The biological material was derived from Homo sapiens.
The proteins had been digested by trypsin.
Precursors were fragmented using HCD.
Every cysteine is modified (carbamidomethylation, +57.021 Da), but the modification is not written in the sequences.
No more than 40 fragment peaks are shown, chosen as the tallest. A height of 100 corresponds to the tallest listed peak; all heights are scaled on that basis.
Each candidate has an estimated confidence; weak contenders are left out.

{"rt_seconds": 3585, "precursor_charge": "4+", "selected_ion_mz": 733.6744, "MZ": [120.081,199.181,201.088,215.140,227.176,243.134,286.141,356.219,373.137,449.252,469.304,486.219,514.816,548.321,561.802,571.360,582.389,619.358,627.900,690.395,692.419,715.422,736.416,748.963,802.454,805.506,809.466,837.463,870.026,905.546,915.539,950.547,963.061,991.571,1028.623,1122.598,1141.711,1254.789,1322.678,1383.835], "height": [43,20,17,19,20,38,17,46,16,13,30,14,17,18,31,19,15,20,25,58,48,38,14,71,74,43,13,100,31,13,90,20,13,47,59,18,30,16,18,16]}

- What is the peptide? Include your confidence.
  TPLHVAAFLGDAEIIELLILSGARVNAK
Chance of being right: 99%
Alternative assignments: none

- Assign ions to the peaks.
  {"Imm-F": 120.081, "int II-CO": 199.181, "int AE": 201.088, "int EI-CO": 215.140, "int II": 227.176, "int EI": 243.134, "int LGD": 286.141, "int EII": 356.219, "int GDAE": 373.137, "b4+": 449.252, "int IIEL": 469.304, "y10++": 514.816, "b5+": 548.321, "b11++": 561.802, "y11++": 571.360, "b6+": 619.358, "y12++": 627.900, "b7+": 690.395, "y13++": 692.419, "y7+": 715.422, "y14++": 748.963, "y8+": 802.454, "y15++": 805.506, "a8+": 809.466, "b8+": 837.463, "y16++": 870.026, "y17++": 905.546, "y9+": 915.539, "b9+": 950.547, "y18++": 963.061, "y19++": 991.571, "y10+": 1028.623, "b11+": 1122.598, "y11+": 1141.711, "y12+": 1254.789, "b13+": 1322.678, "y13+": 1383.835}

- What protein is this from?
  Serine/threonine-protein phosphatase 6 regulatory ankyrin repeat subunit B (ANKRD44, Q8N8A2), residues 43 to 70.

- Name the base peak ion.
  The peak at m/z 837.463 is assigned to b8+, which represents the first 8 residues (TPLHVAAF), charge 1+.

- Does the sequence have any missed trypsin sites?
  The sequence shows 1: after R24.